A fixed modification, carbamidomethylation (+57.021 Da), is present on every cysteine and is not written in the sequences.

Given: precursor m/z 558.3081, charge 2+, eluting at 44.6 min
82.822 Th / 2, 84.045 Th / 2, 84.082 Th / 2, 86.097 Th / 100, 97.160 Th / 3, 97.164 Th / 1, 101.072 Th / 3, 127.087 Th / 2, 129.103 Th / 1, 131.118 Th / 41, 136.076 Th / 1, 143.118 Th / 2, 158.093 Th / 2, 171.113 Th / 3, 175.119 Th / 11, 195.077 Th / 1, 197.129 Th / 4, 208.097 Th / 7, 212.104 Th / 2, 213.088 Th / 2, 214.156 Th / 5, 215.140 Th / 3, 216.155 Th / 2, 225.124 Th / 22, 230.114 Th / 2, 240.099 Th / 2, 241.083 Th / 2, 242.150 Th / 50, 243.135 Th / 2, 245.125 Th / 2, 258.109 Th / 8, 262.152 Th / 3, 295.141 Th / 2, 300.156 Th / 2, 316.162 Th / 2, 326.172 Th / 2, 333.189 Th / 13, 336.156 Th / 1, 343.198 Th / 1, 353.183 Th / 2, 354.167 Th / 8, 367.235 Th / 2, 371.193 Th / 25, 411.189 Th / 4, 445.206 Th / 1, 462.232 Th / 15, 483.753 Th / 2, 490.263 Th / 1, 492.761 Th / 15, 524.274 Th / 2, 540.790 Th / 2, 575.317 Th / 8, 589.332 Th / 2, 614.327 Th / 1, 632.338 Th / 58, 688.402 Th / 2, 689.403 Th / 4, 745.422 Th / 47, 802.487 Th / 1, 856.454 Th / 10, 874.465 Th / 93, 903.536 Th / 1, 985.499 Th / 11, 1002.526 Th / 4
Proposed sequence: LQELGLEASR
Match confidence: very strong
Molecular formula: C47H82N14O17; Theoretical neutral mass: 1114.5982 Da; Mass error: +3.1 ppm; Precursor neutral mass: 1114.602 Da
Annotation:
82.822 Th / 2 <?>, 84.045 Th / 2 <immonium E-H2O>, 84.082 Th / 2 <?>, 86.097 Th / 100 <immonium L/I>, 97.160 Th / 3 <?>, 97.164 Th / 1 <?>, 101.072 Th / 3 <immonium Q>, 127.087 Th / 2 <?>, 129.103 Th / 1 <?>, 131.118 Th / 41 <?>, 136.076 Th / 1 <?>, 143.118 Th / 2 <int. LG-CO>, 158.093 Th / 2 <y1-NH3>, 171.113 Th / 3 <int. LG>, 175.119 Th / 11 <y1>, 195.077 Th / 1 <?>, 197.129 Th / 4 <?>, 208.097 Th / 7 <?>, 212.104 Th / 2 <?>, 213.088 Th / 2 <?>, 214.156 Th / 5 <a2>, 215.140 Th / 3 <int. EL-CO>, 216.155 Th / 2 <?>, 225.124 Th / 22 <b2-NH3>, 230.114 Th / 2 <int. QE-CO>, 240.099 Th / 2 <int. QE-H2O>, 241.083 Th / 2 <?>, 242.150 Th / 50 <b2>, 243.135 Th / 2 <int. EL>, 245.125 Th / 2 <y2-NH3>, 258.109 Th / 8 <int. QE>, 262.152 Th / 3 <y2>, 295.141 Th / 2 <?>, 300.156 Th / 2 <int. ELG>, 316.162 Th / 2 <y3-NH3>, 326.172 Th / 2 <?>, 333.189 Th / 13 <y3>, 336.156 Th / 1 <?>, 343.198 Th / 1 <a3>, 353.183 Th / 2 <b3-H2O>, 354.167 Th / 8 <b3-NH3>, 367.235 Th / 2 <?>, 371.193 Th / 25 <b3>, 411.189 Th / 4 <?>, 445.206 Th / 1 <y4-NH3>, 462.232 Th / 15 <y4>, 483.753 Th / 2 <?>, 490.263 Th / 1 <?>, 492.761 Th / 15 <y9-H2O 2+>, 524.274 Th / 2 <b5-NH3>, 540.790 Th / 2 <?>, 575.317 Th / 8 <y5>, 589.332 Th / 2 <?>, 614.327 Th / 1 <y6-H2O>, 632.338 Th / 58 <y6>, 688.402 Th / 2 <?>, 689.403 Th / 4 <?>, 745.422 Th / 47 <y7>, 802.487 Th / 1 <?>, 856.454 Th / 10 <y8-H2O>, 874.465 Th / 93 <y8>, 903.536 Th / 1 <?>, 985.499 Th / 11 <y9-NH3>, 1002.526 Th / 4 <y9>

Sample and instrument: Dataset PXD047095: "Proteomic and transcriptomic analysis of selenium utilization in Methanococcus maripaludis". The sample derives from Methanococcus maripaludis. Experimental condition: strain: JJ (DSM 2067); genome: CP026606; material: cells; medium: McSe medium. The peptides come from proteins digested with trypsin. Fragmentation: HCD; instrument: Q Exactive.